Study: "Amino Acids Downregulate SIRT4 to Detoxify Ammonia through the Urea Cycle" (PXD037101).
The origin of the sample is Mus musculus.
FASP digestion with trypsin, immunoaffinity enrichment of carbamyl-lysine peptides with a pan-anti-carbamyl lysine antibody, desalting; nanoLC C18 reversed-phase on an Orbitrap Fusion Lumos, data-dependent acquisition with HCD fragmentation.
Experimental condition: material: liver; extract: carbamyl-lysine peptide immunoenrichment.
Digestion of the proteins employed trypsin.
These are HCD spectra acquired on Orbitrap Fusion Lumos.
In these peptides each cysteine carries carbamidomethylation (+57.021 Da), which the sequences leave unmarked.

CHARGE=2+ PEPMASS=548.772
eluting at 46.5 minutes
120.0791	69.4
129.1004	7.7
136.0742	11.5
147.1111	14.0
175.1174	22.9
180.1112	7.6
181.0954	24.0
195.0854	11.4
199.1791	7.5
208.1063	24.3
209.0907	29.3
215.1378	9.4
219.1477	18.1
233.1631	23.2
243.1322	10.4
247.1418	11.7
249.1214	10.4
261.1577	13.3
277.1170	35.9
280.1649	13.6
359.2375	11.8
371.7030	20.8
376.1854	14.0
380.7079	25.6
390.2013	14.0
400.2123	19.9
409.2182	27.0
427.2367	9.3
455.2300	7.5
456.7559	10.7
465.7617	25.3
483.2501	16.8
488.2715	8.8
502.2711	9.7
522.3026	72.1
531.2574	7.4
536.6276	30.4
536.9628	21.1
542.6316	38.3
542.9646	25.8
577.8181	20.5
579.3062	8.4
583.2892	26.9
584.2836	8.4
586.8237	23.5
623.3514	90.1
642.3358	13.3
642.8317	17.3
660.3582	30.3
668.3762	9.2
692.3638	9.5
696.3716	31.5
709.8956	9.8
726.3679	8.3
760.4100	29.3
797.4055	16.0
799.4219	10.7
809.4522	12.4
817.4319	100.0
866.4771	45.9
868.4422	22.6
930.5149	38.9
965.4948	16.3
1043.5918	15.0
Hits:
1) MPAAFMGMLK - 90%
PTMs: none
Chemical formula: C49H81N11O11S3
Intensity explained: 12%
Cleavages seen: 5 of 9
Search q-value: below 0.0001
Taxon: Mus musculus
Observed mass: 1095.529 Da
Residues whose order the peaks leave open: F5-L9
Assignments:
120.0791	69.4 <imm(F)>
129.1004	7.7 <?>
136.0742	11.5 <?>
147.1111	14.0 <y1>
175.1174	22.9 <?>
180.1112	7.6 <?>
181.0954	24.0 <?>
195.0854	11.4 <?>
199.1791	7.5 <?>
208.1063	24.3 <?>
209.0907	29.3 <?>
215.1378	9.4 <?>
219.1477	18.1 <?>
233.1631	23.2 <?>
243.1322	10.4 <?>
247.1418	11.7 <?>
249.1214	10.4 <?>
261.1577	13.3 <?>
277.1170	35.9 <?>
280.1649	13.6 <?>
359.2375	11.8 <?>
371.7030	20.8 <?>
376.1854	14.0 <?>
380.7079	25.6 <?>
390.2013	14.0 <?>
400.2123	19.9 <?>
409.2182	27.0 <?>
427.2367	9.3 <?>
455.2300	7.5 <?>
456.7559	10.7 <?>
465.7617	25.3 <?>
483.2501	16.8 <y9^2>
488.2715	8.8 <?>
502.2711	9.7 <?>
522.3026	72.1 <?>
531.2574	7.4 <?>
536.6276	30.4 <?>
536.9628	21.1 <?>
542.6316	38.3 <?>
542.9646	25.8 <?>
577.8181	20.5 <?>
579.3062	8.4 <?>
583.2892	26.9 <?>
584.2836	8.4 <?>
586.8237	23.5 <?>
623.3514	90.1 <?>
642.3358	13.3 <?>
642.8317	17.3 <?>
660.3582	30.3 <?>
668.3762	9.2 <?>
692.3638	9.5 <?>
696.3716	31.5 <?>
709.8956	9.8 <?>
726.3679	8.3 <y6>
760.4100	29.3 <?>
797.4055	16.0 <y7>
799.4219	10.7 <?>
809.4522	12.4 <?>
817.4319	100.0 <?>
866.4771	45.9 <?>
868.4422	22.6 <y8>
930.5149	38.9 <?>
965.4948	16.3 <y9>
1043.5918	15.0 <?>
Probable co-eluting peptide: QPVFELLGHTYAIR (3+), giving y1 175.1174, y3 359.2375, y4 522.3026, y5 623.3514, y6 760.4100, y7 817.4319, y8 930.5149